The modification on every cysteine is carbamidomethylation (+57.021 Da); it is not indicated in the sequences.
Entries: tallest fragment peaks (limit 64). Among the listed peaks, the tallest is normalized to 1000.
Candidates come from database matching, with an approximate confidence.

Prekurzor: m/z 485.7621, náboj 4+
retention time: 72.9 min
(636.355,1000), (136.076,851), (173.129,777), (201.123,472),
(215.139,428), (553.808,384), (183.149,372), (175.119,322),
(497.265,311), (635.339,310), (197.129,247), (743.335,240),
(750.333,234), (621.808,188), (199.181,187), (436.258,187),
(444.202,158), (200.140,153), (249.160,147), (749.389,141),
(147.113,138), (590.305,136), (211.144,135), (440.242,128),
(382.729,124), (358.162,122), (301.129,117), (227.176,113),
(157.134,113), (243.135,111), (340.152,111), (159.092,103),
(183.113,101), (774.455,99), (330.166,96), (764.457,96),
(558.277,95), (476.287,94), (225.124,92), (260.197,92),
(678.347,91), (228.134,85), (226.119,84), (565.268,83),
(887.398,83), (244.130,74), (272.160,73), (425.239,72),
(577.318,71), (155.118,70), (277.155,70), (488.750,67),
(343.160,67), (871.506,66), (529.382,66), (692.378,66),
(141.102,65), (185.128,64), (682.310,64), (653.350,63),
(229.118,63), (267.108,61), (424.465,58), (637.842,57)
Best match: TVELDIYLNDKPVQHR [0.99]
Modified residues: none | Chemical formula: C86H138N24O27 | Share of listed intensity explained: 65% | Backbone bonds with an ion: 11 of 15 | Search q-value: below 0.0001 | Source protein: Gelsolin-like domain-containing protein (NEMVEDRAFT_v1g177729, A7RGU9) | Position in protein: 113-128 | Neutral mass: 1939.019 Da | Residues the ladder does not order: T1-V2, N9-D10, P12-V13, Q14-H15
Identified fragments: 175.119 y1 | 440.242 y3 | 636.355 y5 | 764.457 y6 | 382.729 y6++ | 497.265 y8++ | 553.808 y9++ | 635.339 y10++ | 749.389 y12++ | 201.123 b2 | 330.166 b3 | 558.277 b5 | 488.750 y8-NH3++ | 183.113 b2-H2O | 425.239 b4-H2O | 653.350 b6-H2O | 173.129 a2 | 197.129 int PV | 200.140 int LN-CO | 215.139 int EL-CO | 225.124 int EL-H2O | 228.134 int LN | 229.118 int VE | 243.135 int EL | 244.130 int DK | 249.160 int IY-CO | 277.155 int IY | 340.152 int ELD-H2O | 343.160 int LND | 358.162 int ELD | 136.076 immonium Y

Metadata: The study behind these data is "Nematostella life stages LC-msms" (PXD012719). Sample origin: Nematostella vectensis. Enzyme used for proteolysis: trypsin. Fragmentation: HCD; instrument: Q Exactive.